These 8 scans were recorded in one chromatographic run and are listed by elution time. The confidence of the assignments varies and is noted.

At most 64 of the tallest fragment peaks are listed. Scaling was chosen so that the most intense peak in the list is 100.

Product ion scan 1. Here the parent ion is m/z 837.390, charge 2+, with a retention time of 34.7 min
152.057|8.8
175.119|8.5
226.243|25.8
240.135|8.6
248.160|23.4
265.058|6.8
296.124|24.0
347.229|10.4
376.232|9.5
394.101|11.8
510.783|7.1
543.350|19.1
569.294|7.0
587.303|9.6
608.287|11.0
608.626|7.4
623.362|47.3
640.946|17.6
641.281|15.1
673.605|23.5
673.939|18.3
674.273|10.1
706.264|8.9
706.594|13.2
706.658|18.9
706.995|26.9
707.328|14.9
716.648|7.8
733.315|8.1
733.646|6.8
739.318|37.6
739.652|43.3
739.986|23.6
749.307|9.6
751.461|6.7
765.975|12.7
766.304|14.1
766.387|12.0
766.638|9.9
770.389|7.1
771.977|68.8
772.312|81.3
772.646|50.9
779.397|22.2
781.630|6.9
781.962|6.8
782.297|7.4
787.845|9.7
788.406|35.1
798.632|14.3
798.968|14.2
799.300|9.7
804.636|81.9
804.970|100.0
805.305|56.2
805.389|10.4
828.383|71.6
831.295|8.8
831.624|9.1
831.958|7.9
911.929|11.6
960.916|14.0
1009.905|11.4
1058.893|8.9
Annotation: 248.160 is y2; 347.229 is y3; 543.350 is y5; 569.294 is b5-H2O; 587.303 is b5; 788.406 is precursor-H3PO4 2+; 805.389 is precursor-CH4SO 2+; 828.383 is precursor-H2O 2+
Candidates: {"ESEKIEM(ox)TS(ph)PVVTK": "medium", "ESEKIEM(ox)T(ph)SPVVTK": "very low"}
The fragments leave the site open.

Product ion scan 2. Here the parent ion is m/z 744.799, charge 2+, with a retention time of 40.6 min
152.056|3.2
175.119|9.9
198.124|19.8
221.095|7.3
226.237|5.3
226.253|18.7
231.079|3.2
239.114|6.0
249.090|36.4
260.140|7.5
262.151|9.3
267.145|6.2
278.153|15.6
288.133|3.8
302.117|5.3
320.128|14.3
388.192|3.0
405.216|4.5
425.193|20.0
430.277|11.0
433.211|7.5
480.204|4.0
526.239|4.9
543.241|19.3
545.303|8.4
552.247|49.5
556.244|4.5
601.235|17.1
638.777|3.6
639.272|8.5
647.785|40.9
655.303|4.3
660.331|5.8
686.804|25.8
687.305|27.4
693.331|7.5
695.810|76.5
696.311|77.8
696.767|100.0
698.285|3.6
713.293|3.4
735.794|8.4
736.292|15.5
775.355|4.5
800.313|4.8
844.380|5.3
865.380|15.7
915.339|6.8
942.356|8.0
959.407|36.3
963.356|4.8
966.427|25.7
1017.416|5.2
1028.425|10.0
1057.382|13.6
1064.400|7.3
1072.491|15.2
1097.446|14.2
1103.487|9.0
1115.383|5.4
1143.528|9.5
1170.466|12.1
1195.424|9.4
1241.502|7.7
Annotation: 175.119 is y1; 260.140 is a2; 262.151 is y2; 288.133 is b2; 388.192 is y4-H3PO4; 425.193 is b3; 526.239 is b4; 552.247 is y11-H3PO4 2+; 601.235 is y11 2+; 693.331 is y7-H3PO4; 695.810 is precursor-H3PO4 2+; 696.311 is precursor-H3PO4 2+ iso1; 698.285 is b6; 735.794 is precursor-H2O 2+; 865.380 is y9-H3PO4; 963.356 is y9; 966.427 is y10-H3PO4; 1064.400 is y10; 1103.487 is y11-H3PO4
Candidates: {"TWHTGDFSAGS(ph)SR": "low", "TWHTGDFS(ph)AGSSR": "low"}
The fragments leave the site open.

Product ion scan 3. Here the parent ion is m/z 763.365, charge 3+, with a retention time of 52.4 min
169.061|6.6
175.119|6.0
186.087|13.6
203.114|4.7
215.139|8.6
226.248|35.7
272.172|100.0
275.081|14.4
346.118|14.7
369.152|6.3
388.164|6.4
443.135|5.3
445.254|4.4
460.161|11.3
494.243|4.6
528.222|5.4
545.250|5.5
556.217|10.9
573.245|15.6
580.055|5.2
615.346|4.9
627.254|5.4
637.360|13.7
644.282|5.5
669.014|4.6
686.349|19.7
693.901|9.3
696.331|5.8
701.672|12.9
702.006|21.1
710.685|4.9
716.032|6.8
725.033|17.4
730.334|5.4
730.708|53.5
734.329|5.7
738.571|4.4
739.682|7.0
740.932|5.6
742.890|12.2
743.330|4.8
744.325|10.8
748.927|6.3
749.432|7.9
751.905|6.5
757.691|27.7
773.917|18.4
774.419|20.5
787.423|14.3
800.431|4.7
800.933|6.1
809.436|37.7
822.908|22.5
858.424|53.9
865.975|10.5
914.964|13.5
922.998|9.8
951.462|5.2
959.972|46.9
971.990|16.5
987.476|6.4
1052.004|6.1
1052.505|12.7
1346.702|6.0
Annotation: 169.061 is b2-NH3; 175.119 is y1; 186.087 is b2; 272.172 is y2; 275.081 is internal-NC(cam); 346.118 is b3; 388.164 is internal-C(cam)NL; 443.135 is b4-NH3; 445.254 is y8-H3PO4 2+; 460.161 is b4; 494.243 is y8 2+; 545.250 is a5; 556.217 is b5-NH3; 573.245 is b5; 627.254 is b6-NH3; 637.360 is y12-H3PO4 2+; 644.282 is b6; 686.349 is y12 2+; 693.901 is y13-H3PO4 2+; 701.672 is y18 3+; 702.006 is y18 3+ iso1; 730.708 is precursor-H3PO4 3+; 734.329 is y6; 739.682 is y19 3+; 742.890 is y13 2+; 757.691 is precursor-NH3 3+; 773.917 is y14-H3PO4 2+; 774.419 is y14-H3PO4 2+ iso1; 809.436 is y15-H3PO4 2+; 822.908 is y14 2+; 858.424 is y15 2+; 865.975 is y16-H3PO4 2+; 914.964 is y16 2+; 922.998 is y17-H3PO4 2+; 959.972 is b18-H3PO4 2+; 971.990 is y17 2+; 987.476 is y8; 1052.004 is y18 2+; 1052.505 is y18 2+ iso1
Candidates: {"ANC(cam)NLAC(cam)LGAQKPRPPTS(ph)PR": "fairly high"}
Residues whose order the peaks leave open: G9-K12, P13-R14, P15-S18

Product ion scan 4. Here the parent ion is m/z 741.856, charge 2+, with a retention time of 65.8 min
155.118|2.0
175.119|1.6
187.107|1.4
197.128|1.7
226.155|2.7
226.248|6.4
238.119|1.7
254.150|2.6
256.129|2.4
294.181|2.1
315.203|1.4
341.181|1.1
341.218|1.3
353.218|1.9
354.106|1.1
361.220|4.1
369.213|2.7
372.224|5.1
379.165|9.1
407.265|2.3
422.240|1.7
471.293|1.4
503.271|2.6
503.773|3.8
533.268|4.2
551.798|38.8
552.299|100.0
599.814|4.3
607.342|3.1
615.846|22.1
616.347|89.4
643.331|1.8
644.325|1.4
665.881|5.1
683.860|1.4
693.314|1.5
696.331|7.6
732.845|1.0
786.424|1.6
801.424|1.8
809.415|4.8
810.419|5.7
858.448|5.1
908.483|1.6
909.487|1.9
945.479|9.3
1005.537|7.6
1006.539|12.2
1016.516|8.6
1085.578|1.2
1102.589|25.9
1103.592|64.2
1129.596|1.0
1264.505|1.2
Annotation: 187.107 is b2; 256.129 is b3-H3PO4; 315.203 is y3; 354.106 is b3; 369.213 is b4-H3PO4; 372.224 is y4; 471.293 is y5; 599.814 is y13-H3PO4 2+; 643.331 is y14-H3PO4 2+; 732.845 is precursor-H2O 2+; 801.424 is y8; 858.448 is y9; 945.479 is y10; 1016.516 is y11; 1129.596 is y12
Candidates: {"VSS(ph)IASGGSWVGPAK": "fairly high"}
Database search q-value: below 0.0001 | Residues whose order the peaks leave open: V1-S2, G8-W10, P13-K15

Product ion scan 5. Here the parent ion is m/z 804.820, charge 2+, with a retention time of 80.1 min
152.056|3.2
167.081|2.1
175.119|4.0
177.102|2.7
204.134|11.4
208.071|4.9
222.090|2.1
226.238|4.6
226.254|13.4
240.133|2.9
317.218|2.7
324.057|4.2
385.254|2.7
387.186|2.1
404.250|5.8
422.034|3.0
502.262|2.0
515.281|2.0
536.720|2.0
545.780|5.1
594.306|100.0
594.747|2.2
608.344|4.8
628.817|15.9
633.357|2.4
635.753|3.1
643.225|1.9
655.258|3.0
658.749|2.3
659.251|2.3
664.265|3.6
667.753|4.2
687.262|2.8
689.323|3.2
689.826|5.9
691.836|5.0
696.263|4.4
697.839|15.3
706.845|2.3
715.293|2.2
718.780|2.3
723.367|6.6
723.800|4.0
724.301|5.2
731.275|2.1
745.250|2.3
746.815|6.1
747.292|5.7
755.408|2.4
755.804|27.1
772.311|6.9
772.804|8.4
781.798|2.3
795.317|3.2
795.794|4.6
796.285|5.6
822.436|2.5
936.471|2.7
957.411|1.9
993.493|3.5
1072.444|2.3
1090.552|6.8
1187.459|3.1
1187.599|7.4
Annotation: 204.134 is y2; 317.218 is y3; 324.057 is b3-H3PO4; 404.250 is y4; 422.034 is b3; 545.780 is y11 2+; 594.306 is y12 2+; 608.344 is y6; 628.817 is y13-H3PO4 2+; 723.367 is y7; 822.436 is y8; 936.471 is y9; 993.493 is y10; 1090.552 is y11; 1187.599 is y12
Candidates: {"S(ph)SS(ph)PPGNVDGFSIGK": "medium", "SS(ph)S(ph)PPGNVDGFSIGK": "very low", "S(ph)S(ph)SPPGNVDGFSIGK": "very low"}
The fragments leave the site open.

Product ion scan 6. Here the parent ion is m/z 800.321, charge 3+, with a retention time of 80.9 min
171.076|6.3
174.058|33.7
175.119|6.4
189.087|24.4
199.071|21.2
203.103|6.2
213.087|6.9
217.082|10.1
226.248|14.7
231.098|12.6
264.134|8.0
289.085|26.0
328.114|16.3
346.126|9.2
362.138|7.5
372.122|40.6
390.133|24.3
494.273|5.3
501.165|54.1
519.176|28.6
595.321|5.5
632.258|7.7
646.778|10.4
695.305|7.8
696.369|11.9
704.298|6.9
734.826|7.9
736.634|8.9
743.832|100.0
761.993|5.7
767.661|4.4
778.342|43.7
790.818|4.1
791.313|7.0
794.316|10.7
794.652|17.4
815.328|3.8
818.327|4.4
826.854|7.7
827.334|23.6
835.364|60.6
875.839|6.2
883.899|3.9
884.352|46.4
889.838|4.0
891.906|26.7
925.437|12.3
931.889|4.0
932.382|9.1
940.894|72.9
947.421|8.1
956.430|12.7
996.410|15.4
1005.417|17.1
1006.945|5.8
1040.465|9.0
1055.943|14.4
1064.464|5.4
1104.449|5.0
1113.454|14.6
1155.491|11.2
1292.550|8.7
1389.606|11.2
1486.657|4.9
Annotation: 174.058 is b1; 175.119 is y1; 189.087 is internal-DT-CO; 199.071 is internal-DT-H2O; 203.103 is internal-TT; 213.087 is internal-TE-H2O; 217.082 is internal-DT; 231.098 is internal-TE; 289.085 is b2; 328.114 is internal-DTE-H2O; 346.126 is internal-DTE; 362.138 is a3; 372.122 is b3-H2O; 390.133 is b3; 494.273 is y4; 501.165 is b4-H2O; 519.176 is b4; 595.321 is y5; 632.258 is b5; 646.778 is y12 2+; 695.305 is y13 2+; 696.369 is y6; 704.298 is y19 3+; 734.826 is y14-H2O 2+; 743.832 is y14 2+; 767.661 is precursor-H3PO4 3+; 778.342 is y15-H3PO4 2+; 794.316 is precursor-H2O 3+; 794.652 is precursor-NH3 3+; 815.328 is b7-H3PO4; 818.327 is y15-H2O 2+; 827.334 is y15 2+; 835.364 is y16-H3PO4 2+; 875.839 is y16-NH3 2+; 884.352 is y16 2+; 891.906 is y17-H3PO4 2+; 925.437 is y9; 931.889 is y17-H2O 2+; 932.382 is y17-NH3 2+; 940.894 is y17 2+; 956.430 is y18-H3PO4 2+; 996.410 is y18-H2O 2+; 1005.417 is y18 2+; 1006.945 is y19-H3PO4 2+; 1040.465 is y10; 1055.943 is y19 2+; 1064.464 is y20-H3PO4 2+; 1104.449 is y20-H2O 2+; 1113.454 is y20 2+; 1155.491 is y11; 1292.550 is y12; 1389.606 is y13; 1486.657 is y14
Candidates: {"(ac)-MDTELNS(ph)PPHDDGGDTTTAFR": "high"}
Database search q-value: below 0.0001 | Residues whose order the peaks leave open: G13-D15, T18-F20

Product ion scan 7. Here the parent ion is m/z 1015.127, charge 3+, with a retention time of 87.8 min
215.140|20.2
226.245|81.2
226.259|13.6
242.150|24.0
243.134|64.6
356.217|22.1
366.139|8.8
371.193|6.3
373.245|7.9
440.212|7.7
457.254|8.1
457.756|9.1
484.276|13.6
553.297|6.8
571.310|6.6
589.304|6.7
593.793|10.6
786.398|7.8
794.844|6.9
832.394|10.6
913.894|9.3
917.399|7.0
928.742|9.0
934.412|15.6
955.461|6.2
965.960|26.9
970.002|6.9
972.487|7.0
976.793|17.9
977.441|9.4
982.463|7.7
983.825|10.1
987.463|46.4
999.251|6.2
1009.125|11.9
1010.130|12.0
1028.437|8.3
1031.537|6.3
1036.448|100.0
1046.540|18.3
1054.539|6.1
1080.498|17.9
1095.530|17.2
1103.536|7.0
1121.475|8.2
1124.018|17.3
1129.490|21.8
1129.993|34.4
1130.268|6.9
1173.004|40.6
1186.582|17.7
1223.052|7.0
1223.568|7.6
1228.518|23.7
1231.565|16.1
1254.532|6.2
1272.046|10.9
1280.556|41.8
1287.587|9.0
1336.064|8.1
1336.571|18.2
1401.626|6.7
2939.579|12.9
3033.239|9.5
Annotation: 215.140 is a2; 242.150 is internal-LQ; 243.134 is b2; 356.217 is b3; 371.193 is internal-ELQ; 484.276 is b4; 553.297 is b5-H2O; 571.310 is b5; 589.304 is y6; 593.793 is y11 2+; 786.398 is b7; 832.394 is y8; 913.894 is y16-NH3 2+; 934.412 is y24 3+; 955.461 is b8-NH3; 972.487 is b8; 982.463 is precursor-H3PO4 3+; 987.463 is y18-H3PO4 2+; 1009.125 is precursor-H2O 3+; 1036.448 is y18 2+; 1080.498 is y19-H3PO4 2+; 1124.018 is y20-H3PO4 2+; 1129.490 is y19 2+; 1129.993 is y19 2+ iso1; 1173.004 is y20 2+; 1186.582 is y11; 1228.518 is y21-NH3 2+; 1231.565 is y22-H3PO4 2+; 1272.046 is y22-NH3 2+; 1280.556 is y22 2+; 1336.064 is y23-NH3 2+; 1336.571 is y23-NH3 2+ iso1
Candidates: {"IELQSQSWPMQQSFS(ph)PEKENGQTGAR": "medium", "IELQSQSWPMQQS(ph)FSPEKENGQTGAR": "very low"}
The fragments leave the site open.

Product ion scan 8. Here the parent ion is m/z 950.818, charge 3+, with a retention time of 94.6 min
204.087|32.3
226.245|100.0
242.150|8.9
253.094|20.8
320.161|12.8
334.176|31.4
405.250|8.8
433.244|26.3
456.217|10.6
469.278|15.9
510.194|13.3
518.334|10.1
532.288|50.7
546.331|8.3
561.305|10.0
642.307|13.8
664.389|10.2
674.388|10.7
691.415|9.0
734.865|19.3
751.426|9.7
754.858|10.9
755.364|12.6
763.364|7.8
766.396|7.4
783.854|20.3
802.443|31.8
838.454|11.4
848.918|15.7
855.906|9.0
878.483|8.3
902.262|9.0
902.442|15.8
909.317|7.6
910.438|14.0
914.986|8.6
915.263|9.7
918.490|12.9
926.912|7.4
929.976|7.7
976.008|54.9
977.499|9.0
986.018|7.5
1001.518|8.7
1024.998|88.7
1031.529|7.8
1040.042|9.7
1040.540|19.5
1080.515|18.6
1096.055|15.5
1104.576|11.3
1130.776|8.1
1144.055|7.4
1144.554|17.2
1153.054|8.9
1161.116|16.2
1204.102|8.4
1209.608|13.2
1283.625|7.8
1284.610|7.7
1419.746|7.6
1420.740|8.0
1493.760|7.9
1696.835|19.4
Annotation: 242.150 is internal-GLA; 320.161 is internal-GYV; 334.176 is b3; 405.250 is a4; 433.244 is b4; 469.278 is internal-VLQQ; 518.334 is a5; 532.288 is y4; 546.331 is b5; 642.307 is y10 2+; 674.388 is b6; 754.858 is y12 2+; 755.364 is y12 2+ iso1; 802.443 is b7; 855.906 is y14 2+; 976.008 is y18-H3PO4 2+; 1024.998 is y18 2+; 1040.042 is y19-H3PO4 2+; 1040.540 is y19-H3PO4 2+ iso1; 1080.515 is y19-NH3 2+; 1144.055 is y20-H2O 2+; 1144.554 is y20-NH3 2+; 1153.054 is y20 2+; 1209.608 is y21 2+; 1283.625 is y10
Candidates: {"IGYVLQQPGLAAMPQPPPRHS(ph)PPYR": "fairly high"}
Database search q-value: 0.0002 | Residues whose order the peaks leave open: I1-Y3, P8-A11, A12-M13, P14-Q15, P16-S21, P22-R25

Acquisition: The sample was prepared from Arabidopsis thaliana. The sample: strain: Col-0; genotype: wild type; material: root; treatment: abscisic acid (ABA); dose: 50 µM; time: 0 min; extract: phosphopeptide enrichment (HAMMOC). Proteins were subjected to digestion with trypsin. The fragmentation method was HCD, and the measurements were made on Q Exactive.